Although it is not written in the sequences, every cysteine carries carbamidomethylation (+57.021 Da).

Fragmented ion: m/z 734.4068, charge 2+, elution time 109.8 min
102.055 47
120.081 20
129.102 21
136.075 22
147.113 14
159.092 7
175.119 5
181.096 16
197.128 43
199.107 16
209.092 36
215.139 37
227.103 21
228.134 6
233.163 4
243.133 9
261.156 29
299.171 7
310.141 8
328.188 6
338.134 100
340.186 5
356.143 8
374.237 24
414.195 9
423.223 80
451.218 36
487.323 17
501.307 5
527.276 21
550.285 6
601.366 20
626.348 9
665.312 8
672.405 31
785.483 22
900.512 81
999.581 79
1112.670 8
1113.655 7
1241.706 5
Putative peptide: EPEIVDLANLLNK - 99%
Mods: none
Calculated mass: 1466.7981 Da
Share of listed intensity explained: 74%
From protein: UDP-N-acetylglucosamine 1-carboxyvinyltransferase 1 (murA1, Q8DT57)
Precursor neutral mass: 1466.799 Da
What each peak is:
102.055 47 a1
120.081 20 ?
129.102 21 y1-H2O
136.075 22 ?
147.113 14 y1
159.092 7 ?
175.119 5 ?
181.096 16 ?
197.128 43 ?
199.107 16 a2
209.092 36 b2-H2O
215.139 37 internal EI-CO
227.103 21 b2
228.134 6 internal NL
233.163 4 ?
243.133 9 internal EI
261.156 29 y2
299.171 7 internal LAN
310.141 8 ?
328.188 6 y6-NH3++
338.134 100 b3-H2O
340.186 5 internal PEI
356.143 8 b3
374.237 24 y3
414.195 9 internal DLAN
423.223 80 ?
451.218 36 b4-H2O
487.323 17 y4
501.307 5 ?
527.276 21 ?
550.285 6 b5-H2O
601.366 20 y5
626.348 9 ?
665.312 8 b6-H2O
672.405 31 y6
785.483 22 y7
900.512 81 y8
999.581 79 y9
1112.670 8 y10
1113.655 7 ?
1241.706 5 y11

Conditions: Sample organism: Streptococcus mutans serotype C. Experimental condition: material: cytoplasmic membrane; medium: Terleckyj defined medium; genotype: sfp deletion. The protease here was trypsin. Instrument used: Q Exactive HF.